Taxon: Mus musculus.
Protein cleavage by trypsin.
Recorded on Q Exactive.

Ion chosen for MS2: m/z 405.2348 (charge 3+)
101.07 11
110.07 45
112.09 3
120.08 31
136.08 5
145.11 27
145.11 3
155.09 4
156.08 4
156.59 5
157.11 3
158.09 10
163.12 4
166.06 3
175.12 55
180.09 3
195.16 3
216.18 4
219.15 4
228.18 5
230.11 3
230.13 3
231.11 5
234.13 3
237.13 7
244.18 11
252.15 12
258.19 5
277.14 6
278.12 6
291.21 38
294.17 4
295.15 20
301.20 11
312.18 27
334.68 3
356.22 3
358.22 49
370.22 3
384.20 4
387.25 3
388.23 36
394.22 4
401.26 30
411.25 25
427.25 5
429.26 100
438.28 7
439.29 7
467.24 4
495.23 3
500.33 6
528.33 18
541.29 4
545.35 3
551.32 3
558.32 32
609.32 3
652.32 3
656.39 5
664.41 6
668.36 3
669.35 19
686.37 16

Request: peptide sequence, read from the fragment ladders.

The neutral mass of the precursor (m/z 405.2348, 3+) is 1212.683 Da.

y-ion series, C-terminus onward, starting at 19.018 (water plus a proton):
y1 175.12: +156.10 = R
y2 312.18: +137.06 = H
y3 411.25: +99.07 = V
y4 558.32: +147.07 = F
y5 686.37: +128.05 = Q
Difference between MH+ and the last y ion: 527.32 = a gap of unknown composition

The b series is read from the N-terminus and starts from a proton (1.007):
b1 244.18: +243.17 = V with the terminal +144.10
b2 358.22: +114.04 = N
b3 429.26: +71.04 = A
b4 528.33: +99.07 = V
b5 656.39: +128.06 = Q

The match is [+144.1021]-VNAVQFVHR (calculated mass 1212.685 Da).

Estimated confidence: 99%
Peak labels: immonium Q at 101.07; immonium H at 110.07; immonium R-NH3 at 112.09; immonium F at 120.08; intact tag at 145.11; y2^2 at 156.59; y1-H2O at 157.11; y1-NH3 at 158.09; y1 at 175.12; a1 at 216.18; internal VH at 237.13; b1 at 244.18; y2-H2O at 294.17; y2-NH3 at 295.15; y2 at 312.18; b2 at 358.22; internal FVH at 384.20; y3-NH3 at 394.22; a3 at 401.26; y3 at 411.25; b3 at 429.26; a4 at 500.33; b4 at 528.33; y4-NH3 at 541.29; y4 at 558.32; b5 at 656.39; y5-NH3 at 669.35; y5 at 686.37